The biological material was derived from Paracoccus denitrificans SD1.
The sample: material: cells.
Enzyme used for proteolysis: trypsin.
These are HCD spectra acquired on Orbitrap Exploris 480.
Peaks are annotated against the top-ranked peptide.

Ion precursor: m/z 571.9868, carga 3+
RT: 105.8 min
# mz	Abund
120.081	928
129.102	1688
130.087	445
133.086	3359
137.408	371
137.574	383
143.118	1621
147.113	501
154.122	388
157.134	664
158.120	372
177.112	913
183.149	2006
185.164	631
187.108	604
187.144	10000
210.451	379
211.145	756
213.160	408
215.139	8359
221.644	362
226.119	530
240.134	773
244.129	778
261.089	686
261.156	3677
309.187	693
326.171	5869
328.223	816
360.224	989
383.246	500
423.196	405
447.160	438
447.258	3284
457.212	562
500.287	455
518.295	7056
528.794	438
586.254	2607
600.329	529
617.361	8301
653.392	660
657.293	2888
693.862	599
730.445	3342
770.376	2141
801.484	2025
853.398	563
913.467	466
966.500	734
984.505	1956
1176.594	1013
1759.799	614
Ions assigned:
ion	m/z
y1-H2O+	129.10
y1-NH3+	130.09
y1+	147.11
int LP-CO	183.15
int IV-CO	185.16
int SV	187.11
a2+	187.14
int LP	211.15
int IV	213.16
b2+	215.14
y2-NH3+	244.13
int ME	261.09
y2+	261.16
y6++	309.19
int PLD	326.17
b3+	328.22
y3+	360.22
y4+	447.26
int PLDM	457.21
y5-H2O+	500.29
y5+	518.30
int PLDME	586.25
y6-NH3+	600.33
y6+	617.36
b6+	653.39
int PLDMEA	657.29
y13++	693.86
y7+	730.45
y8+	801.48
b8+	913.47
b9-H2O+	966.50
b9+	984.51
y11+	1176.59
First choice: TLLPLDMEAIVASVNK - near certain
PTMs: none; Formula: C76H132N18O24S; Calculated mass: 1712.9383 Da; Mass error: +0.2 ppm; Protein's organism: Paracoccus denitrificans